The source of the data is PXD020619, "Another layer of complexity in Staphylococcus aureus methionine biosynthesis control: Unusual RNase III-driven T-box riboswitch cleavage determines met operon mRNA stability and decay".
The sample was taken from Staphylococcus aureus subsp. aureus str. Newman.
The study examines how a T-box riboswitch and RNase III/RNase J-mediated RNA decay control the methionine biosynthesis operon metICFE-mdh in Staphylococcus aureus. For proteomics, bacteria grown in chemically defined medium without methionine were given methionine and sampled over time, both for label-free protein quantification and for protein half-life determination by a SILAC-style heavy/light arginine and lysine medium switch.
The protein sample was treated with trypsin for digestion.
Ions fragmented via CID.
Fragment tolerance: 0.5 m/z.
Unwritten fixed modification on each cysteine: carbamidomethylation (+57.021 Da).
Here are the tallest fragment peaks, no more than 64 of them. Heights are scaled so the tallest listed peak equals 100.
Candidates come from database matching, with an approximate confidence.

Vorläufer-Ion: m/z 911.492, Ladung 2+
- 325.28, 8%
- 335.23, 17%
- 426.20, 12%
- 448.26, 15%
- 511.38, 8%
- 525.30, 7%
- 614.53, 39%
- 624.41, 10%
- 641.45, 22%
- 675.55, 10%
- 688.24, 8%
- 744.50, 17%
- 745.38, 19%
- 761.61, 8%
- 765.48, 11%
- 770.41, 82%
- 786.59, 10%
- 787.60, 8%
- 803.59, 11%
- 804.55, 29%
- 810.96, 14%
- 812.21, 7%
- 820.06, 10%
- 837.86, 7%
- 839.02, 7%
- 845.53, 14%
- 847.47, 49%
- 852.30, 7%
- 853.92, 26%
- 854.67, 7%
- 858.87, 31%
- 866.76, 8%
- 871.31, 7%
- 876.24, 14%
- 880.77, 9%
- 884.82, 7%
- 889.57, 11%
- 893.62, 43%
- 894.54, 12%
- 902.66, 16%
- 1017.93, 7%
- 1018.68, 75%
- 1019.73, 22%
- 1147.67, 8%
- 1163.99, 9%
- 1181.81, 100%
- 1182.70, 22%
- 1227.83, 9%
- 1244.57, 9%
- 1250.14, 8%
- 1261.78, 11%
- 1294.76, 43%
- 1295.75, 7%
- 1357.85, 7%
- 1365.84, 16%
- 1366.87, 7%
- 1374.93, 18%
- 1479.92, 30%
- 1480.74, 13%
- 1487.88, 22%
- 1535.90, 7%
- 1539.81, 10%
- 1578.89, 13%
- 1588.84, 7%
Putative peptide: DKVNALYTNQNIITSK (50%) or DKVNAIYTNQNIITSK (50%)
The sequence fits with Ile and with Leu.
Neutral mass: 1820.969 Da
Assignments, assuming the first:
1181.81 y10
1018.68 y9
1294.76 y11
1479.92 y13
804.55 b7
1019.73 y9 isotope
1182.70 y10 isotope
641.45 b6
1487.88 b13
1374.93 b12
744.50 b13^2
335.23 y3
1365.84 y12
902.66 precursor-H2O^2
448.26 y4
1578.89 y14
1480.74 y13 isotope
803.59 y7
1261.78 b11
786.59 y7-NH3 or b7-H2O
675.55 y6
624.41 b6-NH3
325.28 b3-H2O
1147.67 b10
511.38 b5-NH3
1366.87 y12 isotope
1588.84 b14
1357.85 b12-NH3
1295.75 y11 isotope